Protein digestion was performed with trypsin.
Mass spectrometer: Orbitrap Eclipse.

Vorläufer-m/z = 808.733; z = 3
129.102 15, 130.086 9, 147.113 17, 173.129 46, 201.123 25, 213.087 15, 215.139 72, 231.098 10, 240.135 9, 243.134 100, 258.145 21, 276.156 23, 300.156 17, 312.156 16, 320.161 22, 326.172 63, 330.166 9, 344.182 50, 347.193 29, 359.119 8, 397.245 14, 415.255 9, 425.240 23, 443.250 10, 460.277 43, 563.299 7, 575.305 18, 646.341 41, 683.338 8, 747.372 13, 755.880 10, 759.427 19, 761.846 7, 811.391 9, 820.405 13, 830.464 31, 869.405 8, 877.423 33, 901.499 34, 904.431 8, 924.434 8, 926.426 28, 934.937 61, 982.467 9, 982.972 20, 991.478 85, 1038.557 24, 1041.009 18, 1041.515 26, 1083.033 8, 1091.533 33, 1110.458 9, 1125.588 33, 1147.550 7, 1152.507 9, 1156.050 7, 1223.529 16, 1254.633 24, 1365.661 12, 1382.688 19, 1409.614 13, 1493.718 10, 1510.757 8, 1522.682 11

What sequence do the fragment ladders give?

The uncharged mass of the precursor at m/z 808.733 (3+) is 2423.177 Da.

The y series is read from the C-terminus and starts from water plus a proton (19.018):
y1 147.113: +128.095 = K
y2 276.156: +129.043 = E
y3 347.193: +71.037 = A
y4 460.277: +113.084 = L/I
y5 575.305: +115.028 = D
y6 646.341: +71.036 = A
y7 759.427: +113.086 = L/I
y8 830.464: +71.037 = A
y9 901.499: +71.035 = A
y10 1038.557: +137.058 = H
y11 1125.588: +87.031 = S
y12 1254.633: +129.045 = E
y13 1382.688: +128.055 = Q
y14 1510.757: +128.069 = Q
From the last y ion to the whole peptide (MH+): 913.43 = an unassigned stretch

Series: b; read from: N-terminus; start: a proton (1.007):
b2 243.134: +242.127 = tentatively E + L/I, or K + N, order unknown
b3 344.182: +101.048 = T
b4 443.250: +99.068 = V

The complement of y 1510.757 lies 471.18 from b 443.250: an unassigned stretch

Putting the steps together: (242.127 Da)TV(471.18 Da)QQESHAALADLAEK. This is not a full sequence. L = Leu or Ile.

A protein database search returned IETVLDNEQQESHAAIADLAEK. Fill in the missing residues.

IE weighs 242.127, for the gap of 242.127.
LDNE weighs 471.197, for the gap of 471.18.
The peptide's calculated mass is 2423.182 Da.

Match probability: 99%
Peak identities: 243.134 -> b2 | 991.478 -> y18^2+ | 215.139 -> a2 | 326.172 -> b3-H2O | 934.937 -> y17^2+ | 344.182 -> b3 | 173.129 -> int(TV-CO) | 460.277 -> y4 | 646.341 -> y6 | 901.499 -> y9 | 1091.533 -> y20^2+ | 877.423 -> y16^2+ | 1125.588 -> y11 | 830.464 -> y8 | 347.193 -> y3 | 926.426 -> y17-NH3^2+ | 1041.515 -> y19^2+ M+1 | 201.123 -> int(TV) | 1038.557 -> y10 | 1254.633 -> y12 | 276.156 -> y2 | 425.240 -> b4-H2O | 258.145 -> y2-H2O | 982.972 -> b18^2+ | 1382.688 -> y13 | 759.427 -> y7 | 575.305 -> y5 | 1041.009 -> y19^2+ | 147.113 -> y1 | 300.156 -> int(IAD) | 213.087 -> int(ET-H2O) | 129.102 -> y1-H2O | 747.372 -> y14-NH3^2+ | 820.405 -> y15^2+ | 1365.661 -> y13-NH3 | 443.250 -> b4 | 755.880 -> y14^2+ | 231.098 -> int(ET) | 1493.718 -> y14-NH3 | 811.391 -> y15-H2O^2+ | 130.086 -> y1-NH3 | 982.467 -> y18-H2O^2+ | 330.166 -> y3-NH3 | 415.255 -> a4 | 1083.033 -> y20-NH3^2+ | 683.338 -> y13-NH3^2+ | 359.119 -> int(DNE) | 1510.757 -> y14 | 1147.550 -> y21-NH3^2+ | 1156.050 -> y21^2+ | 563.299 -> y11^2+